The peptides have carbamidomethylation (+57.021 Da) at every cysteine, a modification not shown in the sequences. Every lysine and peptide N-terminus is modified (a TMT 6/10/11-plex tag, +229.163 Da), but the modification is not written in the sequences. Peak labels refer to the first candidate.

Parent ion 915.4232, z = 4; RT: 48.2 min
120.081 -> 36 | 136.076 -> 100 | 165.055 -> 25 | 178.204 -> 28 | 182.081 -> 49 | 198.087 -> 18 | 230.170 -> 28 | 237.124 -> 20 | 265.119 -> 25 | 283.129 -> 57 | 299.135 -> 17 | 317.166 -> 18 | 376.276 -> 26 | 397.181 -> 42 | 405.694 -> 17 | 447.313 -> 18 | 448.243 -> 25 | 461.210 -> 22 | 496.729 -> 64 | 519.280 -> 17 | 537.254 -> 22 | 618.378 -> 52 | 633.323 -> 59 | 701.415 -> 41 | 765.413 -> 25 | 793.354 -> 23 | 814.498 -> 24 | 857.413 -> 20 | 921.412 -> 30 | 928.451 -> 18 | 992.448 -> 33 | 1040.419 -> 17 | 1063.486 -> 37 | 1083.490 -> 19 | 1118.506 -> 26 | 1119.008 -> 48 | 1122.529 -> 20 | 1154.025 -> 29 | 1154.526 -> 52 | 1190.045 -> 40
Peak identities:
182.081	y1+
283.129	y2+
448.243	b2+
519.280	b3+
633.323	b4+
793.354	b5+
921.412	b6+
992.448	b7+
1063.486	b8+
1118.506	b20++
1154.025	b21++
265.119	y2-H2O+
857.413	b6-CH4SO+
928.451	b7-CH4SO+
120.081	Imm-F
136.076	Imm-Y
230.170	intact tag
1119.008	b20++ 13C
1154.526	b21++ 13C
Possible sequences:
1) AM(+15.99)ANCQAAQGQYVHTGSSGAAATQSLFTASYTY | probable, 90%
Mods: oxidation on M2
Molecular formula: C153[13C]4H237N42[15N]O54S2
Calculated monoisotopic mass: 3657.6667 Da
Precursor error: -0.8 ppm
Explained intensity: 55%
Cleavages seen: 11 of 32
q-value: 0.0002
Observed mass: 3657.664 Da
Residues whose order the peaks leave open: A1-M2, Q9-A20, A22-Y31

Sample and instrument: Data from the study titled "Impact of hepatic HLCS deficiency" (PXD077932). The biological material was derived from Mus musculus. The proteins underwent trypsin digestion. MS/MS on Orbitrap Fusion Lumos, fragmentation by HCD.